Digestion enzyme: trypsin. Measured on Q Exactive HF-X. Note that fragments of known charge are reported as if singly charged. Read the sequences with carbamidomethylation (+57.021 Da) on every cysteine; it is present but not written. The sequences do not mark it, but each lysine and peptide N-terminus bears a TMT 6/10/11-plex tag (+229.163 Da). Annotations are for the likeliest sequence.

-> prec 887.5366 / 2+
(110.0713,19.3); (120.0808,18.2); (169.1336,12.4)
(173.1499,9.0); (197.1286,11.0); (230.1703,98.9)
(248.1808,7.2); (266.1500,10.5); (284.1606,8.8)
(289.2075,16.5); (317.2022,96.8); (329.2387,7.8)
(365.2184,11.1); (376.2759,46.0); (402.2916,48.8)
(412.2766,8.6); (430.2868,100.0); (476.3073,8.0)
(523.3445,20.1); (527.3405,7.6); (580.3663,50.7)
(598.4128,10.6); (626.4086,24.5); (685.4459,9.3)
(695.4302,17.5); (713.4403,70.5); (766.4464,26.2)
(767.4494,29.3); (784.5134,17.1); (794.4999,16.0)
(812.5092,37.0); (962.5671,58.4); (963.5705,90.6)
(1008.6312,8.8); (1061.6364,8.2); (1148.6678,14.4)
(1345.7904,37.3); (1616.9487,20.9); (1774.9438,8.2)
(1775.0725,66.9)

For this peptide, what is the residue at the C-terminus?
K, that is, lysine.

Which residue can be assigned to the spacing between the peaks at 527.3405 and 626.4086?
Observed difference: 99.0681. Matching residue: valine (V). Residue mass: 99.0684.

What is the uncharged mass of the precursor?
1773.059 Da, i.e. (m/z − 1.00728) × 2.

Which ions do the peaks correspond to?
mz,ion
120.0808,imm(F)
169.1336,PV-CO internal
197.1286,PV internal
230.1703,tag ion
266.1500,PVS-H2O internal
284.1606,PVS internal
289.2075,a1
317.2022,b1
376.2759,y1
402.2916,a2
412.2766,b2-H2O
430.2868,b2
523.3445,y2
527.3405,b3
580.3663,y3
598.4128,a4
626.4086,b4
685.4459,a5
695.4302,b5-H2O
713.4403,b5
766.4464,y4
784.5134,a6
794.4999,b6-H2O
812.5092,b6
962.5671,y6
1008.6312,b8
1061.6364,y7
1148.6678,y8

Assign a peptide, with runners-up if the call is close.
SLPVSVPVWGFK - 0.99

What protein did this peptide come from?
Proline-rich AKT1 substrate 1 (AKT1S1, Q96B36), residues 183 to 194.

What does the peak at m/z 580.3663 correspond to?
The ion observed at m/z 580.3663 is y3. It represents the last 3 residues (GFK), charge 1+.

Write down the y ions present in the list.
y1, y2, y3, y4, y6, y7 and y8.